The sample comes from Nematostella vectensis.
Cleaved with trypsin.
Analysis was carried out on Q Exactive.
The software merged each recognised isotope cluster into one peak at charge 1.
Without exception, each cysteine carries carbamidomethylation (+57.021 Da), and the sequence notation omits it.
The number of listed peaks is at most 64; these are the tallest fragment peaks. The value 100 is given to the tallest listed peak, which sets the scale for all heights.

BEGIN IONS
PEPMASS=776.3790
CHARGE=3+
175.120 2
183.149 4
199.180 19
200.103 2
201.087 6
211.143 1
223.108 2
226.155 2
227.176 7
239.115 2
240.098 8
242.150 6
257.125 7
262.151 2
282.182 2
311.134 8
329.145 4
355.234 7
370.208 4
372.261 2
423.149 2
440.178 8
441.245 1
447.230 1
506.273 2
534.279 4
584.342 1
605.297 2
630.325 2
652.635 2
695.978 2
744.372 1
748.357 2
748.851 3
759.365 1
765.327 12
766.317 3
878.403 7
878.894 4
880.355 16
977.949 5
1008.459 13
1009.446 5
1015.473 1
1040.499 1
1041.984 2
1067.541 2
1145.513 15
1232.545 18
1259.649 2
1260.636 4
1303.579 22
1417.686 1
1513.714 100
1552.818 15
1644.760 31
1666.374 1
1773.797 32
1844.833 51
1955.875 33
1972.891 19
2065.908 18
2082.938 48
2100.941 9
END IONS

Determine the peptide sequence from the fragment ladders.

Precursor record: m/z 776.3790 | charge 3+ | neutral mass 2326.115 Da.

y ions: C-terminus first, starting mass water plus a proton (19.018):
y1 175.120: +156.102 = R
y2 262.151: +87.031 = S
y4 447.230: +185.079 = a gap that fits A + N, or G + Q (order open)
y6 605.297: +158.067 = a gap that fits A + S, or G + T (order open)
y7 765.327: +160.030 = C(+57.02)
y8 880.355: +115.028 = D
y9 1008.459: +128.104 = K
y10 1145.513: +137.054 = H
y11 1232.545: +87.032 = S
y12 1303.579: +71.034 = A
y14 1513.714: +210.135 = a gap that fits L/I + P (order open)
y15 1644.760: +131.046 = M
y16 1773.797: +129.037 = E
y17 1844.833: +71.036 = A
y18 1972.891: +128.058 = Q
y19 2100.941: +128.050 = Q
Step from the last y ion to MH+: 226.18 = tentatively L/I + L/I

b series | from N-terminus | start H+ (1.007):
b2 227.176: +226.169 = tentatively L/I + L/I
b3 355.234: +128.058 = Q

Combined: (226.169 Da)QQAEM(210.135 Da)ASHKDC(158.067 Da)(185.079 Da)SR. These steps give only the mass of each gap.

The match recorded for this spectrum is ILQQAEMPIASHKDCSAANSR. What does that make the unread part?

IL weighs 226.168, for the gap of 226.169.
PI weighs 210.137, for the gap of 210.135.
SA weighs 158.069, for the gap of 158.067.
AN weighs 185.080, for the gap of 185.079.
Its calculated mass is 2326.116 Da, and the precursor gives 2326.115.

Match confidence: confident, 99%
Ion assignments:
- y1, 175.120
- int(PI-CO), 183.149
- a2, 199.180
- int(QA), 200.103
- int(AE), 201.087
- int(PI), 211.143
- b2, 227.176
- int(LQ), 242.150
- int(QQ), 257.125
- y2, 262.151
- int(PIA), 282.182
- int(QAE-H2O), 311.134
- int(QAE), 329.145
- b3, 355.234
- int(LQQ), 370.208
- int(LQQA), 441.245
- y4, 447.230
- int(PIASH), 506.273
- y6, 605.297
- y14-H2O^2, 748.357
- y14-NH3^2, 748.851
- y7, 765.327
- y16-H2O^2, 878.403
- y16-NH3^2, 878.894
- y8, 880.355
- y18-H2O^2, 977.949
- y9, 1008.459
- y19-H2O^2, 1041.984
- y10, 1145.513
- y11, 1232.545
- y12, 1303.579
- y14, 1513.714
- y15, 1644.760
- y16, 1773.797
- y17, 1844.833
- y18-NH3, 1955.875
- y18, 1972.891
- y19-H2O, 2082.938
- y19, 2100.941